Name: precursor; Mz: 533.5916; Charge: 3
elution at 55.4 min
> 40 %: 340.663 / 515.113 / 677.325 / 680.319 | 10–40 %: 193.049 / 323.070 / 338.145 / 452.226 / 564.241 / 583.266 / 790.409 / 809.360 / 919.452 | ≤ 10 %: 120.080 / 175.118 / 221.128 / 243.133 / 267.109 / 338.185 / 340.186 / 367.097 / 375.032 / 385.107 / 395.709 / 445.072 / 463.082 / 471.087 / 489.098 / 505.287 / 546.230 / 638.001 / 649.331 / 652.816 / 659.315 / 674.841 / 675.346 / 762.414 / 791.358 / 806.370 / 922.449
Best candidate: EHAPELLEPMNYR
Chance of being right: 0.99
Mods: none
Elemental formula: C70H107N19O22S
Monoisotopic mass: 1597.7559 Da
Error: -1.8 ppm
Intensity explained: 70%
Bond coverage: 10 of 12
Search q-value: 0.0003
From protein: CPSF A subunit region-domain containing protein (FGENESH: predicted gene_6.2, A0A0K3CBU2)
Taxon: Rhodotorula toruloides
Precursor neutral mass: 1597.753 Da
Residues the ladder does not order: E1-H2, P4-E5
Labelled peaks:
| m/z | ion |
|---|---|
| 175.12 | y1 |
| 243.13 | int. EL |
| 267.11 | b2 |
| 338.15 | b3 |
| 338.19 | y2 |
| 340.19 | int. PEL |
| 340.66 | y5++ |
| 395.71 | b7++ |
| 452.23 | y3 |
| 546.23 | b5-H2O |
| 564.24 | b5 |
| 583.27 | y4 |
| 649.33 | a6 |
| 659.32 | b6-H2O |
| 677.33 | b6 |
| 680.32 | y5 |
| 762.41 | a7 |
| 790.41 | b7 |
| 791.36 | y6-H2O |
| 809.36 | y6 |
| 919.45 | b8 |
| 922.45 | y7 |

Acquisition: The study covers Yarrowia lipolytica and Rhodotorula toruloides. Conditions of this sample: strain: IFO0880; material: cells; method: label-free data-dependent acquisition, Orbitrap Fusion Lumos. Enzymatic digestion was performed using trypsin. Precursors were fragmented using HCD.